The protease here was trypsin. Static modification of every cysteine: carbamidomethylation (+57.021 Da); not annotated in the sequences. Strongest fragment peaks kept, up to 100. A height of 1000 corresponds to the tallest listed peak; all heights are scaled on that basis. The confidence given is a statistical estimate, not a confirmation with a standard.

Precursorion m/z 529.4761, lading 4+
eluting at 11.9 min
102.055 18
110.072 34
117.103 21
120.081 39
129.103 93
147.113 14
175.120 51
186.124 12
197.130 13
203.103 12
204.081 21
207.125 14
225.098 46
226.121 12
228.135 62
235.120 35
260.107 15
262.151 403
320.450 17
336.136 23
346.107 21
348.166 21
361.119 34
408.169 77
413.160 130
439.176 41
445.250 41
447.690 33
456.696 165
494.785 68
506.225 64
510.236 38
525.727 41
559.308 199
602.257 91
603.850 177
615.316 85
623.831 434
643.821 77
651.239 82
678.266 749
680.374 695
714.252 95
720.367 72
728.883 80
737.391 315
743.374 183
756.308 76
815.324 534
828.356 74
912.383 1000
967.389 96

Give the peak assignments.
175.120 [y1 +R] | 262.151 [y2 +S] | 506.225 [y4 +ED] | 678.266 [y6 +GD] | 815.324 [y7 +H] | 408.169 [y7 2+] | 828.356 [y15 2+] | 260.107 [b2 +VC] | 912.383 [b8] | 456.696 [b8 2+] | 602.257 [b11 2+ +SGF] | 447.690 [b8-H2O 2+] | 207.125 [internal PH-CO] | 225.098 [internal SH] | 235.120 [internal PH] | 361.119 [internal CAE] | 651.239 [internal PHGDED] | 102.055 [imm(E)] | 110.072 [imm(H)] | 120.081 [imm(F)]

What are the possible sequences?
VCAESHEVSGFPHGDEDSR
Certainty: 99%
Alternatives: none in contention